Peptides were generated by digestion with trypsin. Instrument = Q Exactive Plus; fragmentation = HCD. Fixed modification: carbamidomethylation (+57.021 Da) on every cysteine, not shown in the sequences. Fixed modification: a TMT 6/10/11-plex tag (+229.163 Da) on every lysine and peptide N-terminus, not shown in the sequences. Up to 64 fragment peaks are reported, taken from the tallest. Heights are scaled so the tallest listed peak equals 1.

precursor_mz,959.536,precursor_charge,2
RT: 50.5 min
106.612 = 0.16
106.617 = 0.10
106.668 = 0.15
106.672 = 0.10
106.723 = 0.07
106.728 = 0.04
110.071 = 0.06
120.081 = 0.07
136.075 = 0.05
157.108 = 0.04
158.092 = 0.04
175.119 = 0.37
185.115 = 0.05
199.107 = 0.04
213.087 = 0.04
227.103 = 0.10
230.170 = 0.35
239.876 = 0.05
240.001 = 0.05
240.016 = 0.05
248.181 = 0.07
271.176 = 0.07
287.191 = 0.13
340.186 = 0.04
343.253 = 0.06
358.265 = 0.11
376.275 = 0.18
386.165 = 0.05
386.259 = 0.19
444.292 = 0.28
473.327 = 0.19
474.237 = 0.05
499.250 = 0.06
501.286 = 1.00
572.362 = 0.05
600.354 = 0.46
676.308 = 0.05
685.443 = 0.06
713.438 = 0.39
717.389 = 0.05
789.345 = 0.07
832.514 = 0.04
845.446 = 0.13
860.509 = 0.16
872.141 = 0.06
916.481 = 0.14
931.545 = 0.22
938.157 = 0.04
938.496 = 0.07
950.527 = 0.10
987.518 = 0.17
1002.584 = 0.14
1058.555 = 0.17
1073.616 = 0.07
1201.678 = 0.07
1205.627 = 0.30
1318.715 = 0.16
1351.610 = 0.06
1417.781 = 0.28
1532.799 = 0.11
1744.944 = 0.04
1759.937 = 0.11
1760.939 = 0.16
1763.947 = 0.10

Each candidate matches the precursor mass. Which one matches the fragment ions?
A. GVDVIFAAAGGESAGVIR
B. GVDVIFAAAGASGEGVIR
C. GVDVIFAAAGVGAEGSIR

GVDVIFAAAGASGEGVIR, option B.

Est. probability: 0.99
Fragment ions:
120.081: immonium F
157.108: y1-H2O
158.092: y1-NH3
175.119: y1
230.170: cleaved tag
271.176: y2-NH3
287.191: b1
358.265: a2
386.259: b2
444.292: y4
501.286: b3
572.362: a4
600.354: b4
685.443: a5
713.438: b5
717.389: y7
832.514: a6
845.446: y9
860.509: b6
916.481: y10
931.545: b7
950.527: parent-H2O++
987.518: y11
1002.584: b8
1058.555: y12
1073.616: b9
1201.678: b11
1205.627: y13
1318.715: y14
1417.781: y15
1532.799: y16